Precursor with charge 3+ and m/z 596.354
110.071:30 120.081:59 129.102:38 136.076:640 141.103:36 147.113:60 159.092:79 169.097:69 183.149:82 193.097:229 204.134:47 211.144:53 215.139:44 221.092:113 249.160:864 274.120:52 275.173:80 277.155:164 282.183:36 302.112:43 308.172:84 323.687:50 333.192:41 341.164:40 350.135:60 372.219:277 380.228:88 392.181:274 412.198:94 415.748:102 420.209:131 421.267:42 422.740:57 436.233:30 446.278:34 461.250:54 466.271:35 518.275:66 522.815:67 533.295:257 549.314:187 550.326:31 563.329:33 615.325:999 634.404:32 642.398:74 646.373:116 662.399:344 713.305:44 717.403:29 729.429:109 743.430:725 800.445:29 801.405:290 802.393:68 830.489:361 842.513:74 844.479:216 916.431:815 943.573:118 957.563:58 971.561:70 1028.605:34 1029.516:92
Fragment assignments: y(1) = 147.11, y(4) = 420.21, y(5) = 533.30, y(6) = 646.37, y(7) = 743.43, y(7)^2 = 372.22, y(8) = 844.48, y(8)^2 = 422.74, y(9) = 957.56, y(10) = 1028.61, y(11)^2 = 563.33, b(3) = 308.17, b(5) = 549.31, b(6) = 662.40, b(7)^2 = 380.23, b(8) = 830.49, b(8)^2 = 415.75, b(9) = 943.57, b(10)^2 = 522.82, y(1)-H2O = 129.10, a(6) = 634.40, internal-LPA = 282.18, internal-GHLQ = 436.23, Imm-H = 110.07
Assignment: IGHLQLPAITPILGSEK
Match confidence: 99%
Could also be: nothing close
Modifications: none
Molecular formula: C82H139N21O23
Explained intensity: 36%
Backbone bonds with an ion: 11 of 16
Taxon: Cellulophaga lytica
Neutral mass: 1786.040 Da
Order not fixed by the main ion series: I1-H3, L4-Q5, G14-E16

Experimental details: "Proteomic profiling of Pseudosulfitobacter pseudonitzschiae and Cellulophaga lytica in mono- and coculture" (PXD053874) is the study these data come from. The study's record names Cellulophaga lytica and Pseudosulfitobacter pseudonitzschiae. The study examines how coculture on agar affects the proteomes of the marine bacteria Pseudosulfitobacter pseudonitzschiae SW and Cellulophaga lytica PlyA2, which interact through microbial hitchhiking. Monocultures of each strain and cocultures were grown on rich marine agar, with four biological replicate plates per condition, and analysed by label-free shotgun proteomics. Experimental condition: material: cells from agar colonies; medium: RMAR agar (1.2% agar). Proteins were digested with trypsin. Precursors were fragmented using HCD; instrument: Orbitrap Exploris 480.